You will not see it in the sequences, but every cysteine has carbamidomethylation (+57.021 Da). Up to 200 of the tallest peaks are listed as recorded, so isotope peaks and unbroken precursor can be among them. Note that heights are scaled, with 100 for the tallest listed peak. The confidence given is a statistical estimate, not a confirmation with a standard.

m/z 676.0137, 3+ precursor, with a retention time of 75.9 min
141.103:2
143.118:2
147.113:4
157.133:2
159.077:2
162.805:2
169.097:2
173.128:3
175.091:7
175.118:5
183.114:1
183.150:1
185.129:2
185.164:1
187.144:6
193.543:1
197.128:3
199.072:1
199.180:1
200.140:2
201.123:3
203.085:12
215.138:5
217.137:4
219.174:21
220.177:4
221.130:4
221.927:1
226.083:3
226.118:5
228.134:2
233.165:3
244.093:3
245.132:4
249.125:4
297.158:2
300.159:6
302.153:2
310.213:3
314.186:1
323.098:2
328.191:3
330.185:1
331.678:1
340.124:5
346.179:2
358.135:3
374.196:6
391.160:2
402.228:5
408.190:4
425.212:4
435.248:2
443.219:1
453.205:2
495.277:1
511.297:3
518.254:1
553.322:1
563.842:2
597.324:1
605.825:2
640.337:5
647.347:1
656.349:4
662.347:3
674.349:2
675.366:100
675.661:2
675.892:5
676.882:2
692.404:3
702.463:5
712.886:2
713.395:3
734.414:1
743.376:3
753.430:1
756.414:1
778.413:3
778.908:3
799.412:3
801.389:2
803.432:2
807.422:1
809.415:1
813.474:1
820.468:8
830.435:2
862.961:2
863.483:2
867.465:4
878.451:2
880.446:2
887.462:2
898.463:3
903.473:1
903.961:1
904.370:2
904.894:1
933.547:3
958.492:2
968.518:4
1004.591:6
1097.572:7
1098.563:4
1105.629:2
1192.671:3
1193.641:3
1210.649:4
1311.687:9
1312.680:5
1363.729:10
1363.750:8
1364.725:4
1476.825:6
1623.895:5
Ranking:
1) ENNIMITLETNIEHNLK (secure, 99%)
Formula: C86H144N24O30S
Error: -0.4 ppm
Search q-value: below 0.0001
From protein: STE20-like serine/threonine-protein kinase (SLK, Q9H2G2)
Taxon: Homo sapiens
Measured neutral mass: 2025.019 Da
Residues the ladder does not order: E1-N2, H14-L16
Fragment ions:
147.113 → y1
226.083 → b2-H2O
244.093 → b2
340.124 → b3-H2O
346.179 → int. MIT
358.135 → b3
453.205 → b4-H2O
511.297 → y4
597.324 → y10-NH3++
605.825 → y10++
640.337 → y5
647.347 → y11-H2O++
656.349 → y11++
712.886 → y12++
753.430 → y6
778.413 → y13++
778.908 → y13++ iso1
867.465 → y7
968.518 → y8
1097.572 → y9
1193.641 → y10-NH3
1210.649 → y10
1311.687 → y11
1312.680 → y11 iso1
Probably co-isolated: MAVTFIGNSTAIQELFKR, 3+, precursor 676.03. Ions: y1 175.118, b2 203.085, b3 302.153, y6 820.468, y7 933.547, y8 1004.591, y10 1192.671, y12 1363.729, y13 1476.825, y14 1623.895

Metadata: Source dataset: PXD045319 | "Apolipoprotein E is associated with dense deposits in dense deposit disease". The biological material was derived from Homo sapiens. Digestion enzyme: trypsin.